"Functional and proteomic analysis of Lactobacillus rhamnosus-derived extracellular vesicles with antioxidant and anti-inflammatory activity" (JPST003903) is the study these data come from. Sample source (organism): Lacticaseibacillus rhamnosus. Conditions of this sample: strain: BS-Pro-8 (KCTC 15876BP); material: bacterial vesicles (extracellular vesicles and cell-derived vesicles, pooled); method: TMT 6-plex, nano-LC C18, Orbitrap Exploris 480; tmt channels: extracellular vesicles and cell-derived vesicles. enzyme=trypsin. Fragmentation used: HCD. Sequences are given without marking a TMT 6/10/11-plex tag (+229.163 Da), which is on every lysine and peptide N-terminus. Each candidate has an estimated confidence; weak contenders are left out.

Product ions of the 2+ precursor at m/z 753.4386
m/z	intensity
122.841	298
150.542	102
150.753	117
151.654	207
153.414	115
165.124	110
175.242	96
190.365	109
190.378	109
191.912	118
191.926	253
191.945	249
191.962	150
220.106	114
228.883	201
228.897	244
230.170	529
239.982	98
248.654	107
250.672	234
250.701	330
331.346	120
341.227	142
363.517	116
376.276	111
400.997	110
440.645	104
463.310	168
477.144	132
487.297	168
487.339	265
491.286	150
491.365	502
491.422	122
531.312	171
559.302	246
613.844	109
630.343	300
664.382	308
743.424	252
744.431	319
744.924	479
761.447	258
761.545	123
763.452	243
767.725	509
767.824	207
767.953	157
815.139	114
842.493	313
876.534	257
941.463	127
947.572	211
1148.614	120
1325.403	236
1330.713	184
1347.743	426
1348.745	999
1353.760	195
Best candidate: SNQALVNSSK (firm, 99%)
PTMs: only the fixed ones
Explained intensity: 30%
Protein: Uncharacterized protein (E6L36_09190, A0AB74IFM8)
Order taken from the database: S1-Q3, N7-S8
Fragment annotation:
m/z 230.170: intact tag
m/z 744.924: precursor-NH3 2+
m/z 744.431: precursor-H2O 2+
m/z 842.493: b6
m/z 664.382: y4
m/z 630.343: b4
m/z 876.534: y6
m/z 743.424: b5
m/z 559.302: b3
m/z 763.452: y5
m/z 947.572: y7
m/z 531.312: a3
m/z 463.310: y2
m/z 376.276: y1